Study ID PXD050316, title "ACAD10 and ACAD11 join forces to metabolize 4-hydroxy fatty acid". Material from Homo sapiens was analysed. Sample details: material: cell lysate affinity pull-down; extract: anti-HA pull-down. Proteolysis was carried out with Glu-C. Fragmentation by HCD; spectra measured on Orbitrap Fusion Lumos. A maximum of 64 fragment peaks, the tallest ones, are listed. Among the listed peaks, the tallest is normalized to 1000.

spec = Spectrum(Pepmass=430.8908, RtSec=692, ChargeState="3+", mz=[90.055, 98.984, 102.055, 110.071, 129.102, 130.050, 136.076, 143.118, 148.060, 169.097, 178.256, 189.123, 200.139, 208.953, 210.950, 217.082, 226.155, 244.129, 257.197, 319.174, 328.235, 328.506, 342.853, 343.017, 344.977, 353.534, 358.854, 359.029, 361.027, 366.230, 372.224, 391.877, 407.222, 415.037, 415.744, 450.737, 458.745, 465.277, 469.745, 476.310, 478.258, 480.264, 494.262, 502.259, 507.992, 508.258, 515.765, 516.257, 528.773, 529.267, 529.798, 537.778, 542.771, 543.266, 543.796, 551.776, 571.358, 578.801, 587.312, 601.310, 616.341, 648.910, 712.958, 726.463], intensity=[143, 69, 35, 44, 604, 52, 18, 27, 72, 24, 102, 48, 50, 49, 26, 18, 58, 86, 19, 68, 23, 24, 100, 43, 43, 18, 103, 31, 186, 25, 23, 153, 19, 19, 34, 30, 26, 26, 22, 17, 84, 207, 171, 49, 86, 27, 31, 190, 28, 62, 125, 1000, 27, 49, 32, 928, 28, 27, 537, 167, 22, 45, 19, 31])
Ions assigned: [(90.06, "y1"), (189.12, "y2"), (407.22, "b6(2+)"), (450.74, "b7(2+)"), (516.26, "b8(2+)"), (551.78, "b9(2+)"), (601.31, "b10(2+)"), (542.77, "b9-H2O(2+)"), (543.27, "b9-NH3(2+)"), (217.08, "a2"), (102.06, "immonium E")]
Sequences that fit:
#1 DERKQRSMAVA: 99%
PTMs: none
Chemical formula: C51H91N19O18S
Bonds covered: 5 of 10
Termini: one end was not made by the enzyme
Order not shown by the fragments: D1-R6